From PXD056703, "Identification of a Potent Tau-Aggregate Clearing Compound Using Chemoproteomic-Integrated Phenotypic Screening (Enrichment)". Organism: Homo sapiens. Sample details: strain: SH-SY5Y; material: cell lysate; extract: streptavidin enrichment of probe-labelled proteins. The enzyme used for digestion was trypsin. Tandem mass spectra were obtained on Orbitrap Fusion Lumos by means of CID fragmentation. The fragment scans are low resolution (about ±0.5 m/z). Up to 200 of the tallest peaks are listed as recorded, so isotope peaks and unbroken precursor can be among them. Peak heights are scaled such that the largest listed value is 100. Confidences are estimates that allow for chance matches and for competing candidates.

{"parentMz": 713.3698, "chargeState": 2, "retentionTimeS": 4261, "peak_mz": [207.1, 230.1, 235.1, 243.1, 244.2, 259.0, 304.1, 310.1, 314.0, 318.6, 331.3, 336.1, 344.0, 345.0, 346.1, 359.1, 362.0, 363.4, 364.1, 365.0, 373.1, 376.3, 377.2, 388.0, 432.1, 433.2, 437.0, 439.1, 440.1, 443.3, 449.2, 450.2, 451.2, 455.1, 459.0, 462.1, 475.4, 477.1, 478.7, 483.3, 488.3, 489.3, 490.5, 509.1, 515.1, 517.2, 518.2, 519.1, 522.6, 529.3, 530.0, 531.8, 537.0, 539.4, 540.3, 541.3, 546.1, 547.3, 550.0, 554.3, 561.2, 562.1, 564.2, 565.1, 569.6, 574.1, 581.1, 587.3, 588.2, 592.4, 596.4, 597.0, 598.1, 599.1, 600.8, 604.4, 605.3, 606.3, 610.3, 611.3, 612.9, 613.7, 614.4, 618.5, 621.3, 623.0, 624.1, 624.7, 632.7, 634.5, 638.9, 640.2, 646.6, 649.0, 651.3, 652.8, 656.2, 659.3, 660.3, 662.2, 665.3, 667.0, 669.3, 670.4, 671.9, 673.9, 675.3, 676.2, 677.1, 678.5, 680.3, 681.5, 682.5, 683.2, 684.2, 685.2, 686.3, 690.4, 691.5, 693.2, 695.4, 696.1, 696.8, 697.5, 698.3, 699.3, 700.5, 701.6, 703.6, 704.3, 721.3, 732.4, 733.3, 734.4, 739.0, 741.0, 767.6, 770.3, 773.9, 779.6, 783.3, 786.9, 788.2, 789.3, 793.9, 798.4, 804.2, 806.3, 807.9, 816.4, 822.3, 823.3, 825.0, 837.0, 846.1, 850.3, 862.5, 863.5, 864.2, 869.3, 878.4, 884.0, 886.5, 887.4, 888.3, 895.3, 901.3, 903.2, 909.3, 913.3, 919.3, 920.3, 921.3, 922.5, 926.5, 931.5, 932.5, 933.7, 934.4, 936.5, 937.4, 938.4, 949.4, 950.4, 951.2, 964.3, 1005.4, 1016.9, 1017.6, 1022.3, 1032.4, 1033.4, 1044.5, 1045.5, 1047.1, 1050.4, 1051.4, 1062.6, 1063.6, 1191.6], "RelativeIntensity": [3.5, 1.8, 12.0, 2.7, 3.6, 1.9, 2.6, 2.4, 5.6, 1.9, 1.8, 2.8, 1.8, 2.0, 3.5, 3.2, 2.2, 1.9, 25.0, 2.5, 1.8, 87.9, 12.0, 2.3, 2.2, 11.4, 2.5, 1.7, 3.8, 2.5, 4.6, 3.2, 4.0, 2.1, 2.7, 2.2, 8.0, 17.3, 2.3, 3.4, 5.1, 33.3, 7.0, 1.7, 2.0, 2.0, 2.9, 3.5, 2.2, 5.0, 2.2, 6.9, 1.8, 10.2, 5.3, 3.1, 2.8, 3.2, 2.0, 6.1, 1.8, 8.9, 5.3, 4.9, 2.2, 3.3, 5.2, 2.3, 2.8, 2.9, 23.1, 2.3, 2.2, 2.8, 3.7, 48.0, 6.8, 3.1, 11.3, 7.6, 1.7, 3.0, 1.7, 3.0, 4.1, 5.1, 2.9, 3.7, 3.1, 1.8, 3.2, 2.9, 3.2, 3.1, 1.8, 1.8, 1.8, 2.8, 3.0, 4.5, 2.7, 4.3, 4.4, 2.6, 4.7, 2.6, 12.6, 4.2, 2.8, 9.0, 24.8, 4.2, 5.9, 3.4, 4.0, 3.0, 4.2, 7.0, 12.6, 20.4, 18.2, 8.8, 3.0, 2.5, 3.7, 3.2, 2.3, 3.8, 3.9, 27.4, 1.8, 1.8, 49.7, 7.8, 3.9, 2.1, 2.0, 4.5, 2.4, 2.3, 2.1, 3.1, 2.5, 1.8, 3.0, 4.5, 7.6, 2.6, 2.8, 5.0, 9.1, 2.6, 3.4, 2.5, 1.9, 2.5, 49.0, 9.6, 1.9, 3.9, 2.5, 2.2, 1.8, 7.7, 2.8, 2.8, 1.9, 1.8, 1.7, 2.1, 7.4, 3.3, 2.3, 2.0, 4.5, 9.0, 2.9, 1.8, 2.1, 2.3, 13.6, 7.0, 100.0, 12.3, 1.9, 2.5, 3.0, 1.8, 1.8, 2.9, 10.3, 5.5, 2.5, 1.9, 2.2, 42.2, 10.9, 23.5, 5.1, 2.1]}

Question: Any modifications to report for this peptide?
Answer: Yes, the peptide has a TMT 6/10/11-plex tag on K10.

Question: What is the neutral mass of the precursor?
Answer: By the relation M = (m/z − 1.00728) × 2, M is 1424.725 Da.

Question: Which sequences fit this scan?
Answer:
* YAELSEEDLK(tmt) (0.99)

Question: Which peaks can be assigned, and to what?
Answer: {"207.1": "a_2", "235.1": "b_2", "336.1": "a_3", "364.1": "b_3", "365.0": "b_3 iso1", "376.3": "y_1", "377.2": "y_1 iso1", "449.2": "a_4", "477.1": "b_4", "489.3": "y_2", "564.2": "b_5", "596.4": "y_8++", "604.4": "y_3", "605.3": "y_3 iso1", "675.3": "b_6-H2O", "676.2": "b_6-H2O iso1", "693.2": "b_6", "704.3": "parent-H2O++", "733.3": "y_4", "734.4": "y_4 iso1", "822.3": "b_7", "823.3": "b_7 iso1", "862.5": "y_5", "863.5": "y_5 iso1", "919.3": "b_8-H2O", "920.3": "b_8-H2O iso1", "931.5": "y_6-H2O", "937.4": "b_8", "938.4": "b_8 iso1", "949.4": "y_6", "950.4": "y_6 iso1", "1032.4": "b_9-H2O", "1033.4": "b_9-H2O iso1", "1050.4": "b_9", "1051.4": "b_9 iso1", "1062.6": "y_7", "1063.6": "y_7 iso1", "1191.6": "y_8"}

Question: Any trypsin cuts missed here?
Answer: Missed sites: 0.

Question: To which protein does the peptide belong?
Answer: NAD kinase 2, mitochondrial (NADK2, Q4G0N4), residues 89 to 98.